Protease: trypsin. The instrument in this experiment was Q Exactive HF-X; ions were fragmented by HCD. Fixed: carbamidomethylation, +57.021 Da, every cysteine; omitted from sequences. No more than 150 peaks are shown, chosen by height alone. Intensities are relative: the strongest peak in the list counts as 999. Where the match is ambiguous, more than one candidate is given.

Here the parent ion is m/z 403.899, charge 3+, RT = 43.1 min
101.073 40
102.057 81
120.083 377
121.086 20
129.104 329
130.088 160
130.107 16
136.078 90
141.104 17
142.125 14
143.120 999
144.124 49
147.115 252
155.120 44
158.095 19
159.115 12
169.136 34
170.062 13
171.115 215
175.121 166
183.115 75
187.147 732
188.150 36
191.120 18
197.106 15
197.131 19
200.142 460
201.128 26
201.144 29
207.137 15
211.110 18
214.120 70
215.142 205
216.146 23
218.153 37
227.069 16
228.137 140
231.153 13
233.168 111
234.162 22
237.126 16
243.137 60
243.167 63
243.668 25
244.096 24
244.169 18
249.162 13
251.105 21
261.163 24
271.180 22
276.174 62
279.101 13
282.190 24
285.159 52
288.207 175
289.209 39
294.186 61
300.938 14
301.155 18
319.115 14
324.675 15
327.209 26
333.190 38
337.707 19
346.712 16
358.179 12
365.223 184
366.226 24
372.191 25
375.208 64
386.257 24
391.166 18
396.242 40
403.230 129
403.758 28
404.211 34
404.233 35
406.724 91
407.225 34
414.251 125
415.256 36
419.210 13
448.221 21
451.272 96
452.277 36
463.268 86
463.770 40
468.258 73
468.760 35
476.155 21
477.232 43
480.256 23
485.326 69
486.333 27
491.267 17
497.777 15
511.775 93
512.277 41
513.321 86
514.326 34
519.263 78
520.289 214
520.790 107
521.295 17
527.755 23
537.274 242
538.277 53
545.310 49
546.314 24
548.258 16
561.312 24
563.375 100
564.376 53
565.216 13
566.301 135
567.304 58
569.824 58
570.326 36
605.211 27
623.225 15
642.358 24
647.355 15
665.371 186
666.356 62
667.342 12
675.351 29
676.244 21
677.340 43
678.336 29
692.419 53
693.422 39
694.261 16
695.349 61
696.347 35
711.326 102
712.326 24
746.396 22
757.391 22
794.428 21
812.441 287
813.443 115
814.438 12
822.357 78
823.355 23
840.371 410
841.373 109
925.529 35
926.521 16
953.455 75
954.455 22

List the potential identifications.
AVNLFKGDAFK
How sure: 99%

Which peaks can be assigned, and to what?
120.08 imm(F), 121.09 imm(F) 13C, 129.10 y1-H2O, 130.09 y1-NH3, 130.11 y1-H2O 13C, 143.12 a2, 144.12 a2 13C, 147.12 y1, 171.12 b2, 183.12 y3 2+, 200.14 internal NL-CO, 201.14 internal NL-CO 13C, 214.12 internal VN, 228.14 internal NL, 233.17 internal LF-CO, 244.10 internal GDA, 261.16 internal LF, 276.17 y2-H2O, 285.16 b3, 294.19 y2, 301.16 internal KGD, 324.68 y6-NH3 2+, 327.21 internal VNL, 333.19 y6 2+, 365.22 y3, 366.23 y3 13C, 372.19 internal KGDA, 375.21 internal NLF, 391.17 internal GDAF, 406.72 y7 2+, 407.23 y7 2+ 13C, 463.27 y8 2+, 463.77 y8 2+ 13C, 480.26 y4, 511.78 y9-NH3 2+, 512.28 y9-NH3 2+ 13C, 519.26 y5-H2O, 520.29 y9 2+, 520.79 y9 2+ 13C, 521.30 y9 2+ 13C2, 537.27 y5, 538.28 y5 13C, 545.31 b5, 546.31 b5 13C, 561.31 y10-NH3 2+, 569.82 y10 2+, 570.33 y10 2+ 13C, 647.36 y6-H2O, 665.37 y6, 794.43 y7-H2O, 812.44 y7, 813.44 y7 13C, 925.53 y8

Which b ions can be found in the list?
b2, b3 and b5.

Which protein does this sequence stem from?
Cysteine desulfurase (CKN69_11450, A0A2R8A114, Carnobacterium divergens), residues 81 to 91.

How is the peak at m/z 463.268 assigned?
The peak at m/z 463.268 is assigned to y8 2+, which represents the last 8 residues (LFKGDAFK), charge 2+.

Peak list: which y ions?
y1, y2, y3, y4, y5, y6, y7, y8, y9 and y10.